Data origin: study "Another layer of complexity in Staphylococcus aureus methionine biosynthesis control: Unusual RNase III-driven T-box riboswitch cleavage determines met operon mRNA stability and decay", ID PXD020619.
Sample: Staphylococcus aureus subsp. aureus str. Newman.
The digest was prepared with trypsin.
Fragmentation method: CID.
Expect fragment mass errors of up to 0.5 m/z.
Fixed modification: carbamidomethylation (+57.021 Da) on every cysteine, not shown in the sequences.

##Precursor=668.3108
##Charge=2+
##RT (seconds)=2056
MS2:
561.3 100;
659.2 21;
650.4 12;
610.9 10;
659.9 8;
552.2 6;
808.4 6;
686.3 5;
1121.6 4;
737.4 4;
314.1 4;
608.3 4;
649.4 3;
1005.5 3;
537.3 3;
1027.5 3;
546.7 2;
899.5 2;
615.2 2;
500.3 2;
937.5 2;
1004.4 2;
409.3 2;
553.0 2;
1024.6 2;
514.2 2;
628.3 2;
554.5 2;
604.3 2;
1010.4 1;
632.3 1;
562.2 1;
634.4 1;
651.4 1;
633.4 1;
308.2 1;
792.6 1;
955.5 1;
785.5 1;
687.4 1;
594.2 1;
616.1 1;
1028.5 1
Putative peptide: DVPSEAEAQSHR[+10.0083] [99%]
PTMs: a heavy SILAC label on R12
Theoretical neutral mass: 1334.6090 Da
Precursor error: -1.5 ppm
Cleavages seen: 8 of 11
Protein match: Proline--tRNA ligase (proS, A6QGG3)
Location: 13-24
Species: Staphylococcus aureus
Residues the ladder does not order: P3-S4, S10-R12
Ions assigned: y3 = 409.3 | a5 = 500.3 | y4 = 537.3 | y10(2+) = 561.3 | y5 = 608.3 | y11(2+) = 610.9 | parent-H2O(2+) = 659.2 | y6 = 737.4 | y7 = 808.4 | a9 = 899.5 | y8 = 937.5 | y10 = 1121.6